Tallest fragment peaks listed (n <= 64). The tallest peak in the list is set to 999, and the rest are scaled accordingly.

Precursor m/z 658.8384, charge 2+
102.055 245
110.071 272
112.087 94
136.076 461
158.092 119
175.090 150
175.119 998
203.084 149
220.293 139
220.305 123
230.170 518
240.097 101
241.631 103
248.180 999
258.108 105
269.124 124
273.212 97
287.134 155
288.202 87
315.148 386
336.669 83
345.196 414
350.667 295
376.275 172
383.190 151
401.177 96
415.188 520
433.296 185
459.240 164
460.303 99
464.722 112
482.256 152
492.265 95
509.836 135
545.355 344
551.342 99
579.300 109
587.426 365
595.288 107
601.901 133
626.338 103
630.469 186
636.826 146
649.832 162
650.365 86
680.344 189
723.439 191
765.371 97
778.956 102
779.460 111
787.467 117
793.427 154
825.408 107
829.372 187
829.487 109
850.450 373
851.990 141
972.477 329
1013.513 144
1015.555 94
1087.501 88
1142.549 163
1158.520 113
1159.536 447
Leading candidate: [TMT6plex]-DFSTLGYER (0.99)
Formula: C56[13C]4H90N13[15N]O19 | Intensity explained: 37% | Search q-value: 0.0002 | Residues whose order the peaks leave open: none
Fragment matches:
| m/z | ion |
|---|---|
| 175.119 | y1 |
| 825.408 | y7 |
| 972.477 | y8 |
| 345.196 | b1 |
| 492.265 | b2 |
| 579.300 | b3 |
| 680.344 | b4 |
| 793.427 | b5 |
| 850.450 | b6 |
| 1013.513 | b7 |
| 1142.549 | b8 |
| 158.092 | y1-NH3 |
| 287.134 | y2-NH3 |
| 649.832 | p-H2O(2+) |
| 102.055 | E immonium |
| 112.087 | R-NH3 immonium |
| 136.076 | Y immonium |
| 230.170 | tag ion |

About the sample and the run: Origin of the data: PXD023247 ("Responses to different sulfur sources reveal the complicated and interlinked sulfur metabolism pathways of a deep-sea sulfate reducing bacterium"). The sample was prepared from Oceanidesulfovibrio marinus. Conditions of this sample: run type: fraction series; strain: CS1; material: cells. The digesting enzyme was trypsin. Fragment spectra were generated by HCD and measured on Q Exactive Plus.